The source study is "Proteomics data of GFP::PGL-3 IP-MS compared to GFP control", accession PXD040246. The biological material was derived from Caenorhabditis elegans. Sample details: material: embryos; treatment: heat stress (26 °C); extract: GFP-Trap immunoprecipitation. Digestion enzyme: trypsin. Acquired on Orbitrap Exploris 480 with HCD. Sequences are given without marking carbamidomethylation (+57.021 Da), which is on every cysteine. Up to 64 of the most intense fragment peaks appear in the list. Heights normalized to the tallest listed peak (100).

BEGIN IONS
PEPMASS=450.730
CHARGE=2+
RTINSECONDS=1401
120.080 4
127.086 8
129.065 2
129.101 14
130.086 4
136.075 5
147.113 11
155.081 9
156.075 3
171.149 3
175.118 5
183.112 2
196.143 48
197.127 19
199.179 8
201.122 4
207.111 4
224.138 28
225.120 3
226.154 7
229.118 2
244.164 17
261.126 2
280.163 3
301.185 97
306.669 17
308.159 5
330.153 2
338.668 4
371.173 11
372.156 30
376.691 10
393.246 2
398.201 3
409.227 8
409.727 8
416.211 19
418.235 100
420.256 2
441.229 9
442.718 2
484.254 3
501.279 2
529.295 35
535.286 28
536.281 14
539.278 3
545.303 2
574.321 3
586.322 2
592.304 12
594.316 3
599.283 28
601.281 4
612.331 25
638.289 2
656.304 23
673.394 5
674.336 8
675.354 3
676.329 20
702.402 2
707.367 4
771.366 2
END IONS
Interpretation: [-17.0265]-QLM[+15.9949]LDGPK, 99%
Modifications: cyclisation to pyroglutamate on the N-terminus and oxidation on M3 | Chemical formula: C39H65N9O13S | Monoisotopic mass: 899.4423 Da | Matched intensity: 43% | Cleavages seen: 6 of 7 | From protein: Guanyl-specific ribonuclease pgl-1 (pgl-1, Q9TZQ3) | Protein positions: 206-213 | Protein's organism: Caenorhabditis elegans | Precursor neutral mass: 899.445 Da | Order not shown by the fragments: Q1-L2
Fragment annotation: 129.101 y(1)-H2O; 130.086 y(1)-NH3; 147.113 y(1); 197.127 a(2); 207.111 b(2)-H2O; 225.120 b(2); 226.154 y(2)-H2O; 244.164 y(2); 301.185 y(3); 306.669 y(6)-CH4SO^2; 308.159 b(3)-CH4SO; 330.153 y(6)-NH3^2; 338.668 y(6)^2; 372.156 b(3); 398.201 y(4)-H2O; 416.211 y(4); 529.295 y(5); 612.331 y(6)-CH4SO; 676.329 y(6)